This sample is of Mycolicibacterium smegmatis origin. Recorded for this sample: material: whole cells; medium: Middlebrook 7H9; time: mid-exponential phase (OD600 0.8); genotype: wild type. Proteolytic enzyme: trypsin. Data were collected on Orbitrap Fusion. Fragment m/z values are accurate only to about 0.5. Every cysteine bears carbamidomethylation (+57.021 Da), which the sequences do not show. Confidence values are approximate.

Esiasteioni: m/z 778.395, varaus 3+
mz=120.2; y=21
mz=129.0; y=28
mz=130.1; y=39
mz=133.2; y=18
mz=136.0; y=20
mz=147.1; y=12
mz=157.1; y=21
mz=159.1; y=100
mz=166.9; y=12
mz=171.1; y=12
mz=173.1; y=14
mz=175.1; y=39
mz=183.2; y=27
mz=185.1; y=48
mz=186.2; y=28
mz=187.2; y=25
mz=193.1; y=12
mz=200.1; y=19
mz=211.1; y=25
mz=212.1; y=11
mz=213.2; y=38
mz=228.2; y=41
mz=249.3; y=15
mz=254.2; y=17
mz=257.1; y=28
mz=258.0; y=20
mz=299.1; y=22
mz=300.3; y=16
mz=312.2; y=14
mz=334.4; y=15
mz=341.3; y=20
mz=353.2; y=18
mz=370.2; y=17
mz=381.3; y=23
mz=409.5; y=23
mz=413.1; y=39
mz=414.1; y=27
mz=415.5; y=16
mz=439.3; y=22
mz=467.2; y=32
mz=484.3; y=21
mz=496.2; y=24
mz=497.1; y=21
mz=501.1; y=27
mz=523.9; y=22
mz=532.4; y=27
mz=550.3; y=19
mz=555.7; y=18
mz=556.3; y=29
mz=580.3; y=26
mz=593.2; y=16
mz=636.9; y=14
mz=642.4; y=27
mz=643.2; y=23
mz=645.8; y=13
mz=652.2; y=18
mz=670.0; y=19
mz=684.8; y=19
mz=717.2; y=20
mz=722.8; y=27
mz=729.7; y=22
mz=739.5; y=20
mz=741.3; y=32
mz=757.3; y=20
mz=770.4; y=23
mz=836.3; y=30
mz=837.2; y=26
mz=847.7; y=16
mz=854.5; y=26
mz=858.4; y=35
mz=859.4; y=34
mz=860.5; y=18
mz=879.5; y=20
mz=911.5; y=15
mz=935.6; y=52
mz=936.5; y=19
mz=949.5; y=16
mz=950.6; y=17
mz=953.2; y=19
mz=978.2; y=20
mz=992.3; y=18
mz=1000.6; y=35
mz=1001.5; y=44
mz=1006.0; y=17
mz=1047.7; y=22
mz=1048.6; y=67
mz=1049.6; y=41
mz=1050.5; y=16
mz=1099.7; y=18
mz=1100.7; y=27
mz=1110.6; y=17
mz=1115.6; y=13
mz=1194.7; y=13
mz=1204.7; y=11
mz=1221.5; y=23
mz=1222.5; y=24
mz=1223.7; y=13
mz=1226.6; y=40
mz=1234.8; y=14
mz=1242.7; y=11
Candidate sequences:
1) ALAAEHGADVLWVACTHGDVIK, probable
Chemical formula: C103H161N29O31S | Calculated mass: 2332.1634 Da | Share of listed intensity explained: 23% | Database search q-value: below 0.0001 | Source protein: Phosphoglycerate mutase family protein (MSMEG_4193, A0QZY4) | Residues: 137-158
Identified fragments:
- y1-NH3, 130.1
- y1, 147.1
- immonium W, 159.1
- b2, 185.1
- a3, 228.2
- y3-H2O, 341.3
- y12³⁺, 467.2
- y8-H2O, 911.5
- b10, 935.6
- b10 iso1, 936.5
- y9, 1000.6
- b11, 1048.6
- b11 iso1, 1049.6
- y10, 1099.7